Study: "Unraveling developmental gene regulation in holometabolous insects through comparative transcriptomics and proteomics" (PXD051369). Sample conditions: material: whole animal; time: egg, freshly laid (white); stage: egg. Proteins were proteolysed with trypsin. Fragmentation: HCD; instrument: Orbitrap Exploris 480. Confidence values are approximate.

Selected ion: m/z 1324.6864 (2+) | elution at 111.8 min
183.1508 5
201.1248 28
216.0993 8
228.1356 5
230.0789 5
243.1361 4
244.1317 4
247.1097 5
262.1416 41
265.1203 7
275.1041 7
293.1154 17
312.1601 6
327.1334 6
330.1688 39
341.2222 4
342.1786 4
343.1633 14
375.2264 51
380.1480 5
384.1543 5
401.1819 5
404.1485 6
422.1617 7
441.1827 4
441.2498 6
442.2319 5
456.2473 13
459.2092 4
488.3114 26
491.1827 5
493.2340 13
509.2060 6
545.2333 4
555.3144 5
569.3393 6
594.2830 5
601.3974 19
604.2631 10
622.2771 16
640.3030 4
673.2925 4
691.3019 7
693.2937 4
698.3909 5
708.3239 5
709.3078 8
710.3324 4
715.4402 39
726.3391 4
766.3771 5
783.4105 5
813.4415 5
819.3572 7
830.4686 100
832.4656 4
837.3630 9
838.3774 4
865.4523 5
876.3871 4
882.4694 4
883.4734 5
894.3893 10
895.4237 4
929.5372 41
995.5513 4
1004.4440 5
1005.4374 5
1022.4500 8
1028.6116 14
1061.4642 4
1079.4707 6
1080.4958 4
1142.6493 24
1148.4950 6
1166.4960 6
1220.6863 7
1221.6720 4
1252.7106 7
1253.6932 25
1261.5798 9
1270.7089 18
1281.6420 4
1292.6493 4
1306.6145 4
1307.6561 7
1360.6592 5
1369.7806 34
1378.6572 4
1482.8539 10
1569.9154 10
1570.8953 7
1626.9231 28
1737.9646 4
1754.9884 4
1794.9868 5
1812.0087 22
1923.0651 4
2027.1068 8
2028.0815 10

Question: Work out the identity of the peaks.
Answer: b2 (201.1248) | int SQ (216.0993) | int VQ (228.1356) | int N[+0.9840]N (230.0789) | int LE (243.1361) | y2-H2O (244.1317) | y2 (262.1416) | int EY-CO (265.1203) | int EY-H2O (275.1041) | int EY (293.1154) | b3-H2O (312.1601) | b3 (330.1688) | int IVQ (341.2222) | int VQN (342.1786) | int N[+0.9840]NL (343.1633) | y3 (375.2264) | int YES (380.1480) | int SQGQ (401.1819) | int EYE-H2O (404.1485) | int EYE (422.1617) | int VQNV (441.2498) | int VN[+0.9840]NL (442.2319) | int N[+0.9840]NLI (456.2473) | y4 (488.3114) | b4 (493.2340) | a5 (594.2830) | y5 (601.3974) | b5-H2O (604.2631) | b5 (622.2771) | b6-H2O (691.3019) | b6 (709.3078) | y6 (715.4402) | y7-NH3 (813.4415) | b7-H2O (819.3572) | y7 (830.4686) | b7 (837.3630) | b8-H2O (876.3871) | b8 (894.3893) | y8 (929.5372) | b9-H2O (1004.4440) | b9 (1022.4500) | y9 (1028.6116) | b10-H2O (1061.4642) | b10 (1079.4707) | y10 (1142.6493) | b11-H2O (1148.4950) | b11 (1166.4960) | y11-NH3 (1253.6932) | b12-H2O (1261.5798) | y11 (1270.7089) | b13-H2O (1360.6592) | y12 (1369.7806) | b13 (1378.6572) | y13 (1482.8539) | y15 (1626.9231) | y16-NH3 (1737.9646) | y16 (1754.9884) | y17-NH3 (1794.9868) | y17 (1812.0087) | y19 (2027.1068)

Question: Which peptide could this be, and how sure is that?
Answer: SLEYESQGQGSIVQNVVN[+0.9840]NLIIDK - 0.95

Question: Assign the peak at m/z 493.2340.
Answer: m/z 493.2340 is due to b4, that is, the first 4 residues (SLEY), charge 1+.